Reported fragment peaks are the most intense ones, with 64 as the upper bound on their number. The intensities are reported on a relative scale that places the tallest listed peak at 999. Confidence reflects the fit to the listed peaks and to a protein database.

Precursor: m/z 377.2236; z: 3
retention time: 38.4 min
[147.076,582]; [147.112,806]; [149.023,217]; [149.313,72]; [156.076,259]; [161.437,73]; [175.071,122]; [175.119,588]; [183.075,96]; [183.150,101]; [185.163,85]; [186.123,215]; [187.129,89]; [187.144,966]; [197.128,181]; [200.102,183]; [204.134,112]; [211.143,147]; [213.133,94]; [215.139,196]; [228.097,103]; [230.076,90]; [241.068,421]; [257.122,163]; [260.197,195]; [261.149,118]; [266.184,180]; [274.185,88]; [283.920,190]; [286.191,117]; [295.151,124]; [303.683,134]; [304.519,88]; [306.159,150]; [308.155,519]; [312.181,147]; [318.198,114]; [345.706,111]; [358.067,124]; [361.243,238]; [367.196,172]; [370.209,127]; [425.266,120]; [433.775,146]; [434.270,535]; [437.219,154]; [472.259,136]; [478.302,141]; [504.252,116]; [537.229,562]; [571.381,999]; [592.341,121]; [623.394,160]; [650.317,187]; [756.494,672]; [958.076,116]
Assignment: SSAQGKPLTLK 99%
Chemical formula: C49H88N14O16; Calculated monoisotopic mass: 1128.6503 Da; Precursor mass error: -1.2 ppm; Explained intensity: 37%; Backbone bonds with an ion: 6 of 10; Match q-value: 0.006; Order not shown by the fragments: A3-Q4, G5-K6, P7-L8
Explained peaks:
[147.076,582] <a2>; [147.112,806] <y1>; [149.023,217] <?>; [149.313,72] <?>; [156.076,259] <?>; [161.437,73] <?>; [175.071,122] <b2>; [175.119,588] <?>; [183.075,96] <?>; [183.150,101] <?>; [185.163,85] <?>; [186.123,215] <?>; [187.129,89] <?>; [187.144,966] <?>; [197.128,181] <?>; [200.102,183] <?>; [204.134,112] <?>; [211.143,147] <?>; [213.133,94] <?>; [215.139,196] <?>; [228.097,103] <b3-18>; [230.076,90] <?>; [241.068,421] <?>; [257.122,163] <internal AQG>; [260.197,195] <y2>; [261.149,118] <?>; [266.184,180] <?>; [274.185,88] <?>; [283.920,190] <?>; [286.191,117] <y5^2>; [295.151,124] <?>; [303.683,134] <?>; [304.519,88] <?>; [306.159,150] <?>; [308.155,519] <?>; [312.181,147] <?>; [318.198,114] <?>; [345.706,111] <?>; [358.067,124] <?>; [361.243,238] <y3>; [367.196,172] <?>; [370.209,127] <?>; [425.266,120] <?>; [433.775,146] <y8-18^2>; [434.270,535] <y8-17^2>; [437.219,154] <?>; [472.259,136] <?>; [478.302,141] <y9^2>; [504.252,116] <?>; [537.229,562] <?>; [571.381,999] <y5>; [592.341,121] <?>; [623.394,160] <?>; [650.317,187] <?>; [756.494,672] <y7>; [958.076,116] <?>

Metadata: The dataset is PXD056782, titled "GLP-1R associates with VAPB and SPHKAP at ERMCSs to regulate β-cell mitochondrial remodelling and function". Sample organism: Rattus norvegicus. Experimental condition: material: beta cell line (insulinoma cells); extract: anti-FLAG co-immunoprecipitate, on-bead tryptic digest. Proteins were cut into peptides with trypsin. Fragmentation: HCD; instrument: Q Exactive.